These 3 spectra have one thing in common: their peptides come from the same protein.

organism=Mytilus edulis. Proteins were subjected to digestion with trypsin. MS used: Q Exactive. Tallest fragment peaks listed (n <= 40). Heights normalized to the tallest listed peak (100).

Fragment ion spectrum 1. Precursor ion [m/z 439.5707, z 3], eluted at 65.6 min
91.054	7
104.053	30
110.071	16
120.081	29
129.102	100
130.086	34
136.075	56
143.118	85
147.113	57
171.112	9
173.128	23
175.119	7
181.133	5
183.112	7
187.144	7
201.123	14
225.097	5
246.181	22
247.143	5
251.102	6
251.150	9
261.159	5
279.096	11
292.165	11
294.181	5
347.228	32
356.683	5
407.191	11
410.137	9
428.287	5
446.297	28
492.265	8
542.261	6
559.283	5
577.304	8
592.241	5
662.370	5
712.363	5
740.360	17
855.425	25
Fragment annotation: 147.113 = y1 +K | 246.181 = y2 +V | 347.228 = y3 +T | 446.297 = y4 +V | 855.425 = y7 +DYM | 492.265 = y8 2+ +K | 171.112 = b2 +GL | 740.360 = b6 | 129.102 = y1-H2O | 130.086 = y1-NH3 | 428.287 = y4-H2O | 559.283 = b5-H2O | 143.118 = a2 | 712.363 = a6 | 173.128 = internal VT-CO | 183.112 = internal VT-H2O | 201.123 = internal VT | 251.102 = internal DY-CO | 279.096 = internal DY | 292.165 = internal YK | 407.191 = internal YKD | 410.137 = internal DYM | 104.053 = M immonium | 136.075 = Y immonium
Match: GLYKDYMVTVK, probability 99%

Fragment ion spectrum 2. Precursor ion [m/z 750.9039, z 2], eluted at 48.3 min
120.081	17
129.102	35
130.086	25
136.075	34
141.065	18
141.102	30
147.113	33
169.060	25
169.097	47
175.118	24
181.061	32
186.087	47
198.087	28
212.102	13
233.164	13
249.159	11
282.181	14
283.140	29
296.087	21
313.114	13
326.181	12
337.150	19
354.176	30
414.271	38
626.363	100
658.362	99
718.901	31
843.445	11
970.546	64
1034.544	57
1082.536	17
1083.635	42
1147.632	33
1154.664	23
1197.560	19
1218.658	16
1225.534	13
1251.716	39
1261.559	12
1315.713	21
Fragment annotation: 147.113 = y1 +K | 414.271 = y4 +PGL | 658.362 = y6 +PM[Oxidation] | 1034.544 = y9 +GYR | 1147.632 = y10 +L | 1218.658 = y11 +A | 1315.713 = y12 +P | 186.087 = b2 +AN | 283.140 = b3 +P | 354.176 = b4 +A | 843.445 = b8 | 129.102 = y1-H2O | 130.086 = y1-NH3 | 970.546 = y9-CH4SO | 1083.635 = y10-CH4SO | 1154.664 = y11-CH4SO | 1251.716 = y12-CH4SO | 169.060 = b2-NH3 | 337.150 = b4-NH3 | 326.181 = a4 | 718.901 = parent-CH4SO 2+ | 141.102 = internal PA-CO | 169.097 = internal PA | 212.102 = internal NP | 282.181 = internal PAL | 136.075 = Y immonium
Match: ANPALGYRPM[Oxidation]PGLK, probability 99%

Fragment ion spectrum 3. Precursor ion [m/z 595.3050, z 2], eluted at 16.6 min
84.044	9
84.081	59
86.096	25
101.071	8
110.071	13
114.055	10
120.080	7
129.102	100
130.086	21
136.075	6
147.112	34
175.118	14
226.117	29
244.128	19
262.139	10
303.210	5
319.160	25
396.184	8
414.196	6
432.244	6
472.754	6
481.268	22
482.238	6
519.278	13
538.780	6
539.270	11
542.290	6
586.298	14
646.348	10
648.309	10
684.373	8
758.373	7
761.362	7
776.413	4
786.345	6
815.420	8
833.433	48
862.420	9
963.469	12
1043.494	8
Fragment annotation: 147.112 = y1 +K | 262.139 = y2 +D | 319.160 = y3 +G | 432.244 = y4 +I | 519.278 = y5 +S | 776.413 = y7 +KE | 833.433 = y8 +G | 481.268 = y9 2+ +K | 538.780 = y10 2+ +D | 114.055 = b1 +[Acetyl]-A | 414.196 = b4 +DKG | 542.290 = b5 +K | 1043.494 = b10 | 129.102 = y1-H2O | 130.086 = y1-NH3 | 244.128 = y2-H2O | 815.420 = y8-H2O | 472.754 = y9-NH3 2+ | 396.184 = b4-H2O | 586.298 = parent-H2O 2+ | 84.044 = E-H2O immonium | 84.081 = K-NH3 immonium | 86.096 = L/I immonium
Match: [Acetyl]-ADKGKESIGDK, probability 99%

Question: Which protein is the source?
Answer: ATP1B (MEDL_63627, A0A8S3V676).

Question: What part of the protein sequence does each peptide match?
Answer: ADKGKESIGDK (2-12), ANPALGYRPMPGLK (81-94), GLYKDYMVTVK (205-215).

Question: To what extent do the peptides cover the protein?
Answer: Covered: 36 of 226 residues = 16%.